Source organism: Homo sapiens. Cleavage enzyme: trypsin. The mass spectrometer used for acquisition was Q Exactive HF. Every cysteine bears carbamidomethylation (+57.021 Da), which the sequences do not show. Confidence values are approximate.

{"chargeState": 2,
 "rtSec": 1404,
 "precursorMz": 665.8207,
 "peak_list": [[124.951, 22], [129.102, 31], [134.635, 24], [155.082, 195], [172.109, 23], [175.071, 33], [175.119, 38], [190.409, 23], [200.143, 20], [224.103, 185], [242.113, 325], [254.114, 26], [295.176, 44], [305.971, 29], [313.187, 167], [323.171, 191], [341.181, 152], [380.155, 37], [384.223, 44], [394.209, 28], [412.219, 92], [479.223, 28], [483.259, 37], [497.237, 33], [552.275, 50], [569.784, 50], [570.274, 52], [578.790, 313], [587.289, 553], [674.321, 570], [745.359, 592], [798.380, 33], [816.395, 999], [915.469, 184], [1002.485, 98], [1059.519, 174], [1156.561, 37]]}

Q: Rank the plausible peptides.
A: SSPGSVAASPSGGGGR, 0.99

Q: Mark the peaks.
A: 816.395 = y10 | 745.359 = y9 | 674.321 = y8 | 587.289 = y7 | 242.113 = internal-SPG | 578.790 = y14^2 | 155.082 = internal-PG | 224.103 = internal-SPG-18 | 915.469 = y11 | 1059.519 = y13 | 341.181 = internal-PGSV | 412.219 = internal-PGSVA | 569.784 = y14-18^2 | 175.119 = y1 | 1156.561 = y14 | 483.259 = internal-PGSVAA | 497.237 = b6-18 | 798.380 = y10-18 | 175.071 = b2 | 254.114 = b3-18

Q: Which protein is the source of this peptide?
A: Oxysterol-binding protein-related protein 10 (OSBPL10, Q9BXB5), residues 56 to 71.